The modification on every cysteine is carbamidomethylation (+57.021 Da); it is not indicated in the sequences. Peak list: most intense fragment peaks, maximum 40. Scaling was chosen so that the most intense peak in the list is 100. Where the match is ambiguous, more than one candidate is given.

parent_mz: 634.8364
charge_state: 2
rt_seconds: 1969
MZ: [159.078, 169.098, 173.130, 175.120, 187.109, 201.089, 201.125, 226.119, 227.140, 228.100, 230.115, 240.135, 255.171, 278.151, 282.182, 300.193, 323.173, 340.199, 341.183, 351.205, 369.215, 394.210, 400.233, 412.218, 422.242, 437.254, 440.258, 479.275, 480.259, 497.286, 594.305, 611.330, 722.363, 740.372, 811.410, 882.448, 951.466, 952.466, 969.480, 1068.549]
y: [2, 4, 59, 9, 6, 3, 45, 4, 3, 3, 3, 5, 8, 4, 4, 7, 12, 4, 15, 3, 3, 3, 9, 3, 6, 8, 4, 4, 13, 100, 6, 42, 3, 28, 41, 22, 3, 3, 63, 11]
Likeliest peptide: SLVSAAENPPQR (0.99)
Molecular formula: C53H89N17O19 | Monoisotopic mass: 1267.6521 Da | Matched intensity: 88% | Bonds covered: 9 of 11 | Neutral mass: 1267.658 Da | Order not fixed by the main ion series: S1-L2, P10-Q11
Marked peaks:
159.078	int SA
169.098	int VS-H2O
173.130	a2
175.120	y1
187.109	int VS
201.089	int AE
201.125	b2
226.119	int PQ
230.115	int SAA
282.182	b3-H2O
300.193	b3
323.173	int PPQ
369.215	b4-H2O
400.233	y3
479.275	y4-H2O
480.259	y4-NH3
497.286	y4
594.305	y5-NH3
611.330	y5
722.363	y6-H2O
740.372	y6
811.410	y7
882.448	y8
951.466	y9-H2O
952.466	y9-H2O iso1
969.480	y9
1068.549	y10

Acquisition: This one is from Homo sapiens. The experiment used HCD for fragmentation.